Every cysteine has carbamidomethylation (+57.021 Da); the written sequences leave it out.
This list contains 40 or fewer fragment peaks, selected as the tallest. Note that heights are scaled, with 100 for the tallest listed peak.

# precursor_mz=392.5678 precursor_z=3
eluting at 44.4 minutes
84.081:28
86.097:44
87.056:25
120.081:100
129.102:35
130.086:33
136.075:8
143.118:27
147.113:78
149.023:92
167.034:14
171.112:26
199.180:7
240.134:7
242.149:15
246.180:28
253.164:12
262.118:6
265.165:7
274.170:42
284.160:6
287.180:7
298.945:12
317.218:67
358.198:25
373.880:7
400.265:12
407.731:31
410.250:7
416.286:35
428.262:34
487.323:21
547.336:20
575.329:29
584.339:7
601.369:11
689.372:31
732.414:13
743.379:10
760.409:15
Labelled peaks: 120.081 F immonium | 147.113 y_1 | 317.218 y_3 | 86.097 L/I immonium | 129.102 y_1-18 | 416.286 y_4 | 428.262 b_4 | 130.086 y_1-17 | 689.372 b_6 | 575.329 b_5 | 246.180 y_2 | 84.081 K-17 immonium | 143.118 internal AV-28 | 171.112 internal AV | 87.056 N immonium | 487.323 y_5 | 547.336 a_5 | 760.409 b_7 | 242.149 internal AVA | 732.414 a_7 | 400.265 a_4 | 253.164 b_2-17 | 601.369 y_6 | 743.379 b_7-17 | 410.250 b_4-18 | 584.339 y_6-17 | 262.118 internal FN
Shortlist:
* LRGTFNAVAVK (confidence 0.99)
Formula: C53H90N16O14
Theoretical neutral mass: 1174.6822 Da
Precursor mass error: -0.6 ppm
Intensity explained: 74%
Protein match: Chaperonin GroEL (groEL, A0ABM5LTA9)
Location: 265-275
Species: Bacillus atrophaeus
Stretches of unproven order: L1-T4

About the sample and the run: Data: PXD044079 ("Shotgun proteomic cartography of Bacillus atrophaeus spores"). Species sampled: Bacillus atrophaeus ATCC 9372. Sample details: strain: ATCC 9372; material: spores; extract: SDS-PAGE single band, trypsin digest. The digesting enzyme was trypsin. Analysis was carried out on Q Exactive HF.